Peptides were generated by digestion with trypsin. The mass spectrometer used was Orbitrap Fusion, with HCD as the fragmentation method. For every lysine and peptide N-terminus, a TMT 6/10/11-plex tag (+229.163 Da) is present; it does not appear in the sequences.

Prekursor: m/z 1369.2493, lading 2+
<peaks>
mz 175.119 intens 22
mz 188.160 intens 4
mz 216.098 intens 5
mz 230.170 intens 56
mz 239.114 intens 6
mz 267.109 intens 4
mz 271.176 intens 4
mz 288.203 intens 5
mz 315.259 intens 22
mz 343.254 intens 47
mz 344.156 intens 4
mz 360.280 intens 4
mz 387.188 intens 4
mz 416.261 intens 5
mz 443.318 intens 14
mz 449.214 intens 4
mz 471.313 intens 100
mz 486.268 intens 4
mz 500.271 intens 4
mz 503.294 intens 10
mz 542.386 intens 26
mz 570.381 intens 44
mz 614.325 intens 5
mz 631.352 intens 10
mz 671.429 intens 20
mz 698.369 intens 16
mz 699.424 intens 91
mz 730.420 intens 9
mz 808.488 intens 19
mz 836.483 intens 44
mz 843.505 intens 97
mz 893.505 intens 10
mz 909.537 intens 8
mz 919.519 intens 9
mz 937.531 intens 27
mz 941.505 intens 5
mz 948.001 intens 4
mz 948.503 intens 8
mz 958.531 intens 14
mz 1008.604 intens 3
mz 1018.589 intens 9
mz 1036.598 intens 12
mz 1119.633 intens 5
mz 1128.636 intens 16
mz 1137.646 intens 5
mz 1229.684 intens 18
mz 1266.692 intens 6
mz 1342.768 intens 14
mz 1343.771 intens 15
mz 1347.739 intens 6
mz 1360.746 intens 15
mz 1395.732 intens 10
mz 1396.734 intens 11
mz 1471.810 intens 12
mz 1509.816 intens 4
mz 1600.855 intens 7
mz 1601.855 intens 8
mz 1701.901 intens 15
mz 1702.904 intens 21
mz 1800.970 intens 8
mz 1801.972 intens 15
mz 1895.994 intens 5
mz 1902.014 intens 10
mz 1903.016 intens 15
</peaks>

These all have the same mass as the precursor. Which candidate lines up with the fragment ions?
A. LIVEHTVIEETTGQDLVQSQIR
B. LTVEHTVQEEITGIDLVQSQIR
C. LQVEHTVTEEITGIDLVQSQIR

C (LQVEHTVTEEITGIDLVQSQIR).

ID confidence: high, 99%
Peak assignments:
y1: 175.119
internal-QS: 216.098
intact tag: 230.170
internal-HT: 239.114
internal-EH: 267.109
y2-NH3: 271.176
y2: 288.203
a1: 315.259
b1: 343.254
internal-QSQ: 344.156
internal-TGID: 387.188
y3: 416.261
a2: 443.318
b2: 471.313
y4-NH3: 486.268
y4: 503.294
a3: 542.386
b3: 570.381
y5-NH3: 614.325
y5: 631.352
a4: 671.429
b4: 699.424
y6: 730.420
a5: 808.488
b5: 836.483
y7: 843.505
a6: 909.537
b6-H2O: 919.519
b6: 937.531
y8-NH3: 941.505
b15^2: 948.001
b15^2 iso1: 948.503
y8: 958.531
a7: 1008.604
b7-H2O: 1018.589
b7: 1036.598
b8-H2O: 1119.633
y10: 1128.636
b8: 1137.646
y11: 1229.684
b9: 1266.692
y12: 1342.768
y12 iso1: 1343.771
precursor-NH3^2: 1360.746
b10: 1395.732
b10 iso1: 1396.734
y13: 1471.810
y14: 1600.855
y14 iso1: 1601.855
y15: 1701.901
y15 iso1: 1702.904
y16: 1800.970
y16 iso1: 1801.972
y17: 1902.014
y17 iso1: 1903.016